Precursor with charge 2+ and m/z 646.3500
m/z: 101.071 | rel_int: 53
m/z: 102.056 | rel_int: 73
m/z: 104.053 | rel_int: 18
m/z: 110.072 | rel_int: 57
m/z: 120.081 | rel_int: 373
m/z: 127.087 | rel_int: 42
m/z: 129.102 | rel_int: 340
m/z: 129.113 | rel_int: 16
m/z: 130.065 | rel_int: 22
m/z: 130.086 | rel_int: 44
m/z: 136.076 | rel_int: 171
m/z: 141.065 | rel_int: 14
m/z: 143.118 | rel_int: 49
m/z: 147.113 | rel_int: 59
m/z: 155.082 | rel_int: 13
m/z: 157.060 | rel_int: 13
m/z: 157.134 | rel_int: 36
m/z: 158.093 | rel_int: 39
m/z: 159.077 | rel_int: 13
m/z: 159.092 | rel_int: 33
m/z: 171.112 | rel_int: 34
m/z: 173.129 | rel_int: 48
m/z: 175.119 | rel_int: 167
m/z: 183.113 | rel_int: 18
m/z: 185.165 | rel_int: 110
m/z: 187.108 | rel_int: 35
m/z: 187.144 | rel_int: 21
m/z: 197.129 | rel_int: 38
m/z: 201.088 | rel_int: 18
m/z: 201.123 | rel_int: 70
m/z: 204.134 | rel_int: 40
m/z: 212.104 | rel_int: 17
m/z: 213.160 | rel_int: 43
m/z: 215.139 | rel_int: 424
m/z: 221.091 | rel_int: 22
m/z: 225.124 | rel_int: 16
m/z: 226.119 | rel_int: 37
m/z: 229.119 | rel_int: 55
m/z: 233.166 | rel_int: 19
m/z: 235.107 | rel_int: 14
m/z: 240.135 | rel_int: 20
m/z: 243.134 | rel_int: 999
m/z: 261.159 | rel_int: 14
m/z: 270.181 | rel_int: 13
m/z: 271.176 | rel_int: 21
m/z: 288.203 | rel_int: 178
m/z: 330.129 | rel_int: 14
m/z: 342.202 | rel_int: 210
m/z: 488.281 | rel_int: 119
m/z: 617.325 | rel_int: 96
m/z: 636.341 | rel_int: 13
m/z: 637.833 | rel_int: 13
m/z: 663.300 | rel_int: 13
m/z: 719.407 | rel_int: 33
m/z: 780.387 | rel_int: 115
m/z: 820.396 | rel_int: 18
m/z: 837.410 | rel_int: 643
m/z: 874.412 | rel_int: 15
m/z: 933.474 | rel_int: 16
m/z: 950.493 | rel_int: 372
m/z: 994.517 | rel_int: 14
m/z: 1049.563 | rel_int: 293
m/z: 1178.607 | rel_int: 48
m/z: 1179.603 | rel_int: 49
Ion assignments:
y1 +R	175.119
y2 +L	288.203
y4 +AE	488.281
y5 +E	617.325
y6 +Y	780.387
y7 +G	837.410
y8 +L	950.493
y9 +V	1049.563
y10 +E	1178.607
b2 +IE	243.134
b3 +V	342.202
y1-NH3	158.093
y2-NH3	271.176
y8-NH3	933.474
b2-H2O	225.124
a2	215.139
parent-NH3++	637.833
int(LG-CO)	143.118
int(LG)	171.112
int(VL-CO)	185.165
int(EA)	201.088
int(EV-CO)	201.123
int(VL)	213.160
int(GY)	221.091
int(EV)	229.119
int(VLG)	270.181
int(EAE)	330.129
Imm-E	102.056
Imm-R	129.113
Imm-Y	136.076
y10 isotope	1179.603
Matches:
1. IEVLGYEAELR | 99%
Modifications: none | Formula: C58H94N14O19 | Precursor error: +2.7 ppm | Matched intensity: 74% | Backbone bonds with an ion: 9 of 10 | Observed mass: 1290.685 Da | Order not fixed by the main ion series: A8-E9

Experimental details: Organism: Dreissena polymorpha. The study looks for immune proteins of the zebra mussel Dreissena polymorpha by exposing pooled hemolymph ex vivo for 4 h to the protozoan Cryptosporidium parvum or to RNA poly I:C (a virus mimic), against unexposed controls. Hemocytes and plasma were analysed separately by label-free shotgun proteomics, with five replicates per condition and compartment. The sample was digested using trypsin. Instrument: Q Exactive HF.